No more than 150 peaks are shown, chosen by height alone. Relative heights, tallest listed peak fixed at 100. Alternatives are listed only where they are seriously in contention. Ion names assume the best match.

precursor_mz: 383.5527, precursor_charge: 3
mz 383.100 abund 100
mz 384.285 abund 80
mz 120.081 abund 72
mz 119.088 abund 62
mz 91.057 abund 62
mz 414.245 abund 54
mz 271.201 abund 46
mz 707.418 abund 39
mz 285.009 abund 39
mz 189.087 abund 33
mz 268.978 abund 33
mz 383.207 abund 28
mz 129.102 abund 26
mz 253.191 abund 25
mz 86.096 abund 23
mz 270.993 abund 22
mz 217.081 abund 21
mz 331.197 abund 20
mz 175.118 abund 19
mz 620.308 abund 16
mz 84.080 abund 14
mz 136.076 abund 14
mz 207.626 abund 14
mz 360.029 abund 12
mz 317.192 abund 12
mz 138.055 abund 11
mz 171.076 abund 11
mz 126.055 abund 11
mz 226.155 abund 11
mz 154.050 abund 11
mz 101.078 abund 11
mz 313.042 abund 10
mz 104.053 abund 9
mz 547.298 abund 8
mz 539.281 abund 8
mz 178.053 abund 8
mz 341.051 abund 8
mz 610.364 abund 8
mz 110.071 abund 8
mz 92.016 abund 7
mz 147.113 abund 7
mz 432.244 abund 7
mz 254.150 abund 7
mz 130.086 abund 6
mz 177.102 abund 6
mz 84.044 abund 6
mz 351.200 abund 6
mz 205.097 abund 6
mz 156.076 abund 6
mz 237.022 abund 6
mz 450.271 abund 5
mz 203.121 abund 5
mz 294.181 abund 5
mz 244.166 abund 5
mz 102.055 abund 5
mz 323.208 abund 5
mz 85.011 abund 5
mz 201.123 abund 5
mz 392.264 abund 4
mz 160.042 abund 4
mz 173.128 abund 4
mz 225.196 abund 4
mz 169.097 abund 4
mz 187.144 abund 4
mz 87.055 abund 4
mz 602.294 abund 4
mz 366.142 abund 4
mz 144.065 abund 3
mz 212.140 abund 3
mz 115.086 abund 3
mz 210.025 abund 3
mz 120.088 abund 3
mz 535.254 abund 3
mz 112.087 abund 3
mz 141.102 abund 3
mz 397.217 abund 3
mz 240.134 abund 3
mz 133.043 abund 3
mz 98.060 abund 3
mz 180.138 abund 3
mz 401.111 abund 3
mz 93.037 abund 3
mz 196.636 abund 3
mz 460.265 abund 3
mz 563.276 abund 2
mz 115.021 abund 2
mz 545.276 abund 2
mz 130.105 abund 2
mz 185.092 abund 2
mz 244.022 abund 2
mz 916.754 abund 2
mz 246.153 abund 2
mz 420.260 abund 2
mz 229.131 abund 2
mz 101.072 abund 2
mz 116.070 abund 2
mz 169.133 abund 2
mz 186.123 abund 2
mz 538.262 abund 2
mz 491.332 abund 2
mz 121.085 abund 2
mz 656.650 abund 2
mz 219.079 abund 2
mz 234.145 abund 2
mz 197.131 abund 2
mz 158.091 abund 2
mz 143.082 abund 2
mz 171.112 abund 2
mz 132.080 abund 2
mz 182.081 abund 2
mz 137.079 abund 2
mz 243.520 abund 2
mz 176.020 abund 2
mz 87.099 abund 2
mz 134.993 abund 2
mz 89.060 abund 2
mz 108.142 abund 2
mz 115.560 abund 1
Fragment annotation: y1+ +R = 175.118; y2+ +A = 246.153; y3+ +A = 317.192; y4+ +P = 414.245; y4++ = 207.626; y6+ +PV = 610.364; y7+ +P = 707.418; b2+ +SE = 217.081; b5+ +PKP = 539.281; y1-NH3+ = 158.091; y2-NH3+ = 229.131; y4-NH3+ = 397.217; a2+ = 189.087; internal-PAA = 240.134; internal-PPV = 294.181; internal-PKP = 323.208; internal-PKPP = 420.260; immonium E-H2O = 84.044; immonium K-NH3 = 84.080; immonium E = 102.055; immonium R-NH3 = 112.087
Putative peptide: SEPKPPVPAAR
Assignment confidence: 0.99
Calculated mass: 1147.6350 Da
Bond coverage: 7 of 10
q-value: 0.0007
Organism: Mus musculus
Measured neutral mass: 1147.636 Da
Stretches of unproven order: S1-E2, P3-K4, P6-V7

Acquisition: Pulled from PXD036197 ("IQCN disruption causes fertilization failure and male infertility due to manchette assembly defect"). Sample source (organism): Mus musculus. Sample conditions: strain: C57BL/6J; material: testis; time: 8 weeks of age; extract: calmodulin immunoprecipitation eluate. Proteolysis: trypsin. The mass spectrometer was Q Exactive HF. These are deconvoluted peaks, so an ion of higher charge, the precursor included, can appear at its 1+ m/z.